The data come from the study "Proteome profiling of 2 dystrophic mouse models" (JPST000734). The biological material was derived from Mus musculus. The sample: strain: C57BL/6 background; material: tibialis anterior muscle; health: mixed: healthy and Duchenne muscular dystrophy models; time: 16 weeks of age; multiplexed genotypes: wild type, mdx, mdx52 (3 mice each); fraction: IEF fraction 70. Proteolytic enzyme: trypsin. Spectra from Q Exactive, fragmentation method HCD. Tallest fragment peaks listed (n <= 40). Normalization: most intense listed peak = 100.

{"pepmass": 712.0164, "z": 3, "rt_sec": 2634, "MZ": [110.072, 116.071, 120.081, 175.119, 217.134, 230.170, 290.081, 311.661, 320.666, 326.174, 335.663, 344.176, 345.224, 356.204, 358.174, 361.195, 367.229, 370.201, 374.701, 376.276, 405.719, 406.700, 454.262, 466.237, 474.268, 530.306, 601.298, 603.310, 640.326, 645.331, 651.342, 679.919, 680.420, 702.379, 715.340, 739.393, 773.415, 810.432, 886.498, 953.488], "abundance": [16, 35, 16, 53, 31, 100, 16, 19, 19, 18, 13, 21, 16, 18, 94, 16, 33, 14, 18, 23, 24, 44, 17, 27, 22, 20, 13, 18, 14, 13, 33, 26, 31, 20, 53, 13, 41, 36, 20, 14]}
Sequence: [TMT6plex]-HSM[Oxidation]NPFC[Carbamidomethyl]EIAVEEAVR (0.99)
Modifications: a TMT 6/10/11-plex tag on the N-terminus, oxidation on M3 and carbamidomethylation on C7
Intensity explained: 57%
Bond coverage: 12 of 15
Neutral mass: 2133.027 Da
Residues the ladder does not order: F6-E8, A14-V15
Marked peaks: imm. H at 110.07, imm. F at 120.08, y1 at 175.12, cleaved tag at 230.17, int. C[Carbamidomethyl]E at 290.08, y3 at 345.22, b4²⁺ at 358.17, b1 at 367.23, b5²⁺ at 406.70, b2 at 454.26, y4 at 474.27, b3 at 601.30, y5 at 603.31, b4-CH4SO at 651.34, y6 at 702.38, b4 at 715.34, y7 at 773.42, y8 at 886.50